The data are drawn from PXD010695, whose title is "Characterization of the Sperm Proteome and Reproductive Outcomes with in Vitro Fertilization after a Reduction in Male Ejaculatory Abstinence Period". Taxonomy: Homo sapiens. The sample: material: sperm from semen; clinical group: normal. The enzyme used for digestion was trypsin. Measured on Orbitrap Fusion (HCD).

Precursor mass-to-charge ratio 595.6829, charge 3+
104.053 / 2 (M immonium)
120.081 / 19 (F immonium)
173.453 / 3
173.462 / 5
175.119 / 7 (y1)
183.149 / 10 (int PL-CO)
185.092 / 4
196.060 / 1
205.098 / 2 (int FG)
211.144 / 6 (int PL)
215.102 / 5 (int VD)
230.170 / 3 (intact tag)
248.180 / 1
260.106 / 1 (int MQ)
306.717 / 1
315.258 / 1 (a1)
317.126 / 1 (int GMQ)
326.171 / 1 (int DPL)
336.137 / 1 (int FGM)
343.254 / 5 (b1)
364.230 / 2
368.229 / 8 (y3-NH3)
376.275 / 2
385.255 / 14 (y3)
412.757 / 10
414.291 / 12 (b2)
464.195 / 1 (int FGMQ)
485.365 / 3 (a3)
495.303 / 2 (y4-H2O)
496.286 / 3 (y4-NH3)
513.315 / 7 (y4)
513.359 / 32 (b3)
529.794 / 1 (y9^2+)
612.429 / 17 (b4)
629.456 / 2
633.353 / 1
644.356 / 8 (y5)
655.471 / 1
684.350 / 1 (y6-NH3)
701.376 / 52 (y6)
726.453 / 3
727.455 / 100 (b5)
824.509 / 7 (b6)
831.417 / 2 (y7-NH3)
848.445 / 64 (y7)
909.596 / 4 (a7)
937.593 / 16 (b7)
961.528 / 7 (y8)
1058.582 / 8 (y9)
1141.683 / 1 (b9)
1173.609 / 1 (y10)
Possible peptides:
#1 [+229.1629]-LAVVDPLFGMQPIR (99%)
PTMs: a TMT 6/10/11-plex tag on the N-terminus
Formula: C80[13C]4H138N19[15N]O20S
Calculated monoisotopic mass: 1784.0222 Da
Precursor error: +2.6 ppm
Bonds covered: 12 of 13
Protein match: Asparagine synthetase [glutamine-hydrolyzing] (ASNS, P08243)
Protein positions: 50-63
Precursor neutral mass: 1784.027 Da
Order not shown by the fragments: P12-I13